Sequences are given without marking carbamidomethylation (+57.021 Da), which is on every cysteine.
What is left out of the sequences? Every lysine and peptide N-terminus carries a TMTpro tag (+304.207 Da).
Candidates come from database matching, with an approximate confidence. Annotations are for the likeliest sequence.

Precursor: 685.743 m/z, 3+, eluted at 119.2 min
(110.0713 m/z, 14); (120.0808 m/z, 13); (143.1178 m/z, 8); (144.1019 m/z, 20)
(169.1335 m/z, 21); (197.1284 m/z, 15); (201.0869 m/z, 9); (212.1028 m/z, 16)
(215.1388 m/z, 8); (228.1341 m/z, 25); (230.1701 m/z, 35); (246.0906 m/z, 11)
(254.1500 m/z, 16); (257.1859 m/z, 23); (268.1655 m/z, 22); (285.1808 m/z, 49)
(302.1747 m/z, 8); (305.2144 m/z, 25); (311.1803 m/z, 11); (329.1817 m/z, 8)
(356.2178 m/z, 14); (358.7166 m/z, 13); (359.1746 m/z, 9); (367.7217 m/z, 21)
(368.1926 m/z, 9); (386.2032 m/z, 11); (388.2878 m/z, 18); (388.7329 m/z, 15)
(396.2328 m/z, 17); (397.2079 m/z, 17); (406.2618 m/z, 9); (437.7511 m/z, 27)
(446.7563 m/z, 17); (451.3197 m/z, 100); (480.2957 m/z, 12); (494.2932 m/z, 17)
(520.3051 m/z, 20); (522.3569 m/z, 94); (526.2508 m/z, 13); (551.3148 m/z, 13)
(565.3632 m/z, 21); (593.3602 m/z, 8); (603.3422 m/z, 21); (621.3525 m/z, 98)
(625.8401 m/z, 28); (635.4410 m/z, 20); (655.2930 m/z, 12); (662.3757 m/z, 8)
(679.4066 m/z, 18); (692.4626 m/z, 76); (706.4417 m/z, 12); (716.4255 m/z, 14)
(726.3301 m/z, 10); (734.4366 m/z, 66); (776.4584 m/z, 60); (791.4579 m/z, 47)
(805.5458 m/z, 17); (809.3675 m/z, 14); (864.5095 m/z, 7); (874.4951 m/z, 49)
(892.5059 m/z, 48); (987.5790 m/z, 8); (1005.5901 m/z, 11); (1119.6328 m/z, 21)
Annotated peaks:
ion	m/z
y1 +K	451.32
y2 +A	522.36
y3 +L	635.44
y4 +G	692.46
y5 +L	805.55
b1 +T	406.26
b2 +N	520.31
b3 +T	621.35
b4 +I	734.44
b5 +G	791.46
b6 +T	892.51
b7 +L	1005.59
b8 +N	1119.63
b3-H2O	603.34
b4-H2O	716.43
b6-H2O	874.50
b7-H2O	987.58
a3	593.36
a4	706.44
a6	864.51
internal TI-H2O	197.13
internal TI	215.14
internal LN	228.13
internal NM	246.09
internal NTI	329.18
internal LNM	359.17
internal NTIG	386.20
intact tag	305.21
Best match: TNTIGTLNMLGLAK, 0.99
Elemental formula: C78[13C]14H161N19[15N]4O26S
Calculated monoisotopic mass: 2054.2055 Da
Bonds covered: 13 of 13
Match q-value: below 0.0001
Source protein: UDP-glucuronic acid decarboxylase 1 (UXS1, Q8NBZ7)
Location: 178-191
Protein's organism: Homo sapiens
Neutral mass: 2054.207 Da
Order taken from the database: none

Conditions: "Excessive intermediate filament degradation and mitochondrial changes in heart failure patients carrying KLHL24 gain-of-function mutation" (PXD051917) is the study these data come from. Biological source: Homo sapiens. Cardiomyocytes were lysed in SDS, reduced, alkylated, digested with trypsin, labelled with TMTpro, pooled and split into 20 high-pH fractions. FFPE heart tissue was digested label-free. Both were run on nanoLC C18 with Orbitrap Exploris 480 DDA. Digestion of the proteins employed trypsin. Instrument: Orbitrap Exploris 480 (fragmentation by HCD).